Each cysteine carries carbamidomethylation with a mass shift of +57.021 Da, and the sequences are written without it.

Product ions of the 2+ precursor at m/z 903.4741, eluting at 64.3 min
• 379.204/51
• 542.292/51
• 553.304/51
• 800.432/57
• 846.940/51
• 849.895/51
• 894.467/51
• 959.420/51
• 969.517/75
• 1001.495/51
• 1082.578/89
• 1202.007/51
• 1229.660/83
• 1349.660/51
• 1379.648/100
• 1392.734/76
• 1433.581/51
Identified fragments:
  1082.578 y10+
  1229.660 y11+
  1392.734 y12+
  969.517 y9+
  553.304 y5+
  894.467 precursor-H2O++
Sequence: QALTYFLDITSPPSPR (90%)
Formula: C83H128N20O25; Calculated mass: 1804.9359 Da; Explained intensity: 41%; Bond coverage: 5 of 15; From protein: Nitric oxide synthase 3 (Nos3, P70313); Residues the ladder does not order: Q1-T4, D8-S11, P12-R16

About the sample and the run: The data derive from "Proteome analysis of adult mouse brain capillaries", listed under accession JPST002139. Sample source (organism): Mus musculus. The study sets up a method to isolate brain capillaries from a single mouse brain for proteomic analysis of the blood-brain barrier. This deposit holds the adult mouse data: brain capillary fractions and whole brain lysates, later compared with neonatal capillary fractions. Sample details: time: adult. Proteins were proteolysed with trypsin. Acquisition was done on TripleTOF 5600.